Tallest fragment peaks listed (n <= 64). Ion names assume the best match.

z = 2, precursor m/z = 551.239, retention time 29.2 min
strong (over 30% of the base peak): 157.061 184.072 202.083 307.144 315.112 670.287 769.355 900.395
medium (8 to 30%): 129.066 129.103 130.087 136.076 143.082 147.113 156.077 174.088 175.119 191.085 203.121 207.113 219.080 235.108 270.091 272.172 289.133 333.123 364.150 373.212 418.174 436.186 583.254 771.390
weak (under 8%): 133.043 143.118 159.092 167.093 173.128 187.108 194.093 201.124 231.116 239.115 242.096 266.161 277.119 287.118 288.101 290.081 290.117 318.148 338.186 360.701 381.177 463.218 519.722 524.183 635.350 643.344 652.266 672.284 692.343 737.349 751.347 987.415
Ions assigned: {"y1-H2O": 129.103, "y1-NH3": 130.087, "immonium C(cam)": 133.043, "y1": 147.113, "a2": 174.088, "b2-H2O": 184.072, "int. VS": 187.108, "int. SM-CO": 191.085, "b2": 202.083, "int. MV-CO": 203.121, "int. SF-CO": 207.113, "int. SM": 219.080, "int. MV": 231.116, "int. SF": 235.108, "int. FE": 277.119, "y2-H2O": 289.133, "int. EC[Carbamidomethyl]": 290.081, "y2-NH3": 290.117, "y2": 307.144, "b3-H2O": 315.112, "int. SMV": 318.148, "b3": 333.123, "int. SFE": 364.150, "y3-H2O": 418.174, "y3": 436.186, "int. VSFE": 463.218, "int. SFEC[Carbamidomethyl]": 524.183, "y4": 583.254, "y5": 670.287, "y6-H2O": 751.347, "y6": 769.355, "y7": 900.395}
Peptide call: [Carbamidomethyl]-GSMVSFEC[Carbamidomethyl]K
How sure: medium
Observed mass: 1100.463 Da

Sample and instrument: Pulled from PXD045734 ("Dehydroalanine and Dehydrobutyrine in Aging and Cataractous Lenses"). Taxonomy: Homo sapiens. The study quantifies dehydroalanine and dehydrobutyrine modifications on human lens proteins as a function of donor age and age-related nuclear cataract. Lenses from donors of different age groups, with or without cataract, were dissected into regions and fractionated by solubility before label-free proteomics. The sample: material: lens fiber cells; extract: urea-insoluble fraction. Proteins were cut into peptides with trypsin. For these measurements the instrument was Q Exactive and fragmentation was done by HCD.